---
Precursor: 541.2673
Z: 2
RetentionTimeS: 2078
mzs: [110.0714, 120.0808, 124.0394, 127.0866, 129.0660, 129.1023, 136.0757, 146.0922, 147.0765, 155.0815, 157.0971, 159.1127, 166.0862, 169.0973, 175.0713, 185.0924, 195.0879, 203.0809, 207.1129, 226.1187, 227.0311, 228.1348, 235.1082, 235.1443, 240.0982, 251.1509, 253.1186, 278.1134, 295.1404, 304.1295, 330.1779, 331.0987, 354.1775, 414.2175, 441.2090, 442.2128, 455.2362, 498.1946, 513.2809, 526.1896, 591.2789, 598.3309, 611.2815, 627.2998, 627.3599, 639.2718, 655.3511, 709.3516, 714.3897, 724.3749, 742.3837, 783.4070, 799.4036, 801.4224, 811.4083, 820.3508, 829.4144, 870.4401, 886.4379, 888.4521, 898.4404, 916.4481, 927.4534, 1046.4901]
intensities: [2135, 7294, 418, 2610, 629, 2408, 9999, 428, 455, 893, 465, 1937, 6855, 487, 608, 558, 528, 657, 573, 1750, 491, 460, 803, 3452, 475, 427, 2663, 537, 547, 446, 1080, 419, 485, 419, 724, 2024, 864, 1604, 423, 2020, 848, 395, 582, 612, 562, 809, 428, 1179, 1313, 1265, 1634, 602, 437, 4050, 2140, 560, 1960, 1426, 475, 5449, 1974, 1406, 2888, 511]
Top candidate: GPGSRISSSSF, 99%
Modifications: none
Formula: C45H72N14O17
Monoisotopic mass: 1080.5200 Da
Error: +0.1 ppm
Explained intensity: 54%
Cleavages seen: 8 of 10
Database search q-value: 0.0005
Protein: Keratin, type II cytoskeletal 8 (KRT8, P05787)
Location: 28-38
Observed mass: 1080.520 Da
Residues whose order the peaks leave open: G1-P2, I6-S7
Peaks accounted for:
* 120.0808 = imm F
* 127.0866 = a2
* 147.0765 = internal SS-CO
* 155.0815 = b2
* 166.0862 = y1
* 175.0713 = internal SS
* 235.1082 = y2-H2O
* 253.1186 = y2
* 455.2362 = b5
* 598.3309 = internal PGSRIS
* 627.2998 = y6
* 627.3599 = a7
* 655.3511 = b7
* 714.3897 = a8
* 724.3749 = b8-H2O
* 742.3837 = b8
* 783.4070 = y7
* 801.4224 = a9
* 811.4083 = b9-H2O
* 829.4144 = b9
* 870.4401 = y8
* 888.4521 = a10
* 898.4404 = b10-H2O
* 916.4481 = b10
* 927.4534 = y9

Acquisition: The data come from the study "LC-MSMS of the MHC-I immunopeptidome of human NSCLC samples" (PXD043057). Taxonomy: Homo sapiens. Protease: none. The experiment used orbitrap as its mass spectrometer.